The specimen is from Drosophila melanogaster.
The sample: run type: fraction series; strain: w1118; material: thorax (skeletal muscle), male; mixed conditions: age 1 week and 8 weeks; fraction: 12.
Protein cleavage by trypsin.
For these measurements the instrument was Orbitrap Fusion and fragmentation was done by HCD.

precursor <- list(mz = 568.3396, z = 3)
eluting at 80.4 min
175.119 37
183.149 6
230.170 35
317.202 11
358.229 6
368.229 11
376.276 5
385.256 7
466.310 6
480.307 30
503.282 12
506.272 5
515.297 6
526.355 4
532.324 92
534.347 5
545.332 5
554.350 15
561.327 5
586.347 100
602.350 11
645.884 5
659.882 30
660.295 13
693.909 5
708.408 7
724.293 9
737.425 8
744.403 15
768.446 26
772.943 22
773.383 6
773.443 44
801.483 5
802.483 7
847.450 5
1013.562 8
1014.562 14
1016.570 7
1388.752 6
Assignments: y1 +R 175.119; y3 +PI 385.256; y4 +F 532.324; y6 +PD 744.403; y9^2+ +WVK(tmt) 693.909; b1 +(tmt)-S 317.202; b2 +W 503.282; b3 +V 602.350; b4^2+ +K(tmt) 480.307; b6^2+ +PD 586.347; b7^2+ +F 659.882; b8^2+ +P 708.408; y3-NH3 368.229; y4-NH3 515.297; cleaved tag 230.170
Possible identities:
#1 (tmt)-SWVK(tmt)PDFPIR, probability 99%
Calculated monoisotopic mass: 1701.9972 Da; Cleavages seen: 8 of 9; Order not fixed by the main ion series: P5-D6